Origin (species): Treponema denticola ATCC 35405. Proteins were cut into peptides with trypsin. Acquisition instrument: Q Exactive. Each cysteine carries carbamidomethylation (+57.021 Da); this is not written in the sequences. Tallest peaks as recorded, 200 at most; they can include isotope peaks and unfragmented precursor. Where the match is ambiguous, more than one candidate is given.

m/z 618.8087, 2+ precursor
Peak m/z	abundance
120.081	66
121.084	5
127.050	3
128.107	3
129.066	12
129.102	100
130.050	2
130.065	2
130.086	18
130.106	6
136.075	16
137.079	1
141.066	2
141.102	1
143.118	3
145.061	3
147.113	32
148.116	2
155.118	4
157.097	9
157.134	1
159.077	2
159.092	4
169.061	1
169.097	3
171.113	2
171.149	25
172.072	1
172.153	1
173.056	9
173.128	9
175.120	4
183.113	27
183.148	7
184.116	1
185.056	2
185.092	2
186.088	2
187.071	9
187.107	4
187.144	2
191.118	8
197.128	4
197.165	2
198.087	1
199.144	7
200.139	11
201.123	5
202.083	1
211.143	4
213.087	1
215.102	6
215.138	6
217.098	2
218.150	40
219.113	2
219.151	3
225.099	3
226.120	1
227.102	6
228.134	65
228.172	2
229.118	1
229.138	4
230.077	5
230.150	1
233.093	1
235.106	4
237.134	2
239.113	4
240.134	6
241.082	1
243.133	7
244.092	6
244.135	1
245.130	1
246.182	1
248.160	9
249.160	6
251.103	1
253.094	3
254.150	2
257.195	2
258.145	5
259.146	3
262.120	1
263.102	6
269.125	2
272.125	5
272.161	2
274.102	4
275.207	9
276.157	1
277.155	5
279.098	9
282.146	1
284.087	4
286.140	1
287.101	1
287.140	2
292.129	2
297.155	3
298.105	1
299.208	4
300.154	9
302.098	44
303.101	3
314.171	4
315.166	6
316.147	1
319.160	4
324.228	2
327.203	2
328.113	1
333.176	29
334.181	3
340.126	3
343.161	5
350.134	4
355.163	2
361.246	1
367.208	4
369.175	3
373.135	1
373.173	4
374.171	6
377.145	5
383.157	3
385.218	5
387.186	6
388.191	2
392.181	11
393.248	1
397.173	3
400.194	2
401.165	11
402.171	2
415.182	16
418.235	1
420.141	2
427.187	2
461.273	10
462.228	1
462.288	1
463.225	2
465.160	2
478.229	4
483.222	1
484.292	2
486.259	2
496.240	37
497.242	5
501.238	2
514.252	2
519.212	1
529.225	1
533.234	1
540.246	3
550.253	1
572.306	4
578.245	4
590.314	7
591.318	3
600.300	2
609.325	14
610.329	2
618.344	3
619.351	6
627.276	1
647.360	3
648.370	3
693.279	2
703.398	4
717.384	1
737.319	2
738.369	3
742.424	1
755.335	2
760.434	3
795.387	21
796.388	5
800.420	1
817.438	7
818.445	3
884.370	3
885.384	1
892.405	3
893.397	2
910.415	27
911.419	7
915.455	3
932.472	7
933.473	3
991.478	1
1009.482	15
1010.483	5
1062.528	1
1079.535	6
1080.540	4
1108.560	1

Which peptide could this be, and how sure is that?
* GAVVDGEIYDAK (confidence 99%)

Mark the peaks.
y(1)+ 147.113 | y(2)+ 218.150 | y(3)+ 333.176 | y(4)+ 496.240 | y(5)+ 609.325 | y(6)+ 738.369 | y(7)+ 795.387 | y(8)+ 910.415 | y(9)+ 1009.482 | y(10)+ 1108.560 | b(2)+ 129.066 | b(3)+ 228.134 | b(4)+ 327.203 | y(1)-H2O+ 129.102 | y(1)-NH3+ 130.086 | y(2)-NH3+ 201.123 | y(3)-H2O+ 315.166 | y(3)-NH3+ 316.147 | y(4)-H2O+ 478.229 | y(8)-H2O+ 892.405 | y(9)-H2O+ 991.478 | a(3)+ 200.139 | a(4)+ 299.208 | internal VDG 272.125 | internal GEI-H2O 282.146 | internal DGE-H2O 284.087 | internal GEI 300.154 | internal DGE 302.098 | internal VVD 314.171 | internal YDA 350.134 | internal IYD 392.181 | internal VDGE 401.165 | internal DGEI 415.182 | imm(Y) 136.075 | imm(Y) 13C 137.079 | y(1)+ 13C 148.116 | y(2)+ 13C 219.151 | b(3)+ 13C 229.138 | internal DGE 13C 303.101 | y(3)+ 13C 334.181 | internal VDGE 13C 402.171 | y(4)+ 13C 497.242 | y(5)+ 13C 610.329 | y(7)+ 13C 796.388 | y(8)+ 13C 911.419 | y(9)+ 13C 1010.483
Likely also present: SLSHDSQEPLLYVHTK (3+), giving y(2)+ 248.160 | y(3)+ 385.218 | b(6)+ 627.276 | b(7)+ 755.335 | y(6)+ 760.434 | b(8)+ 884.370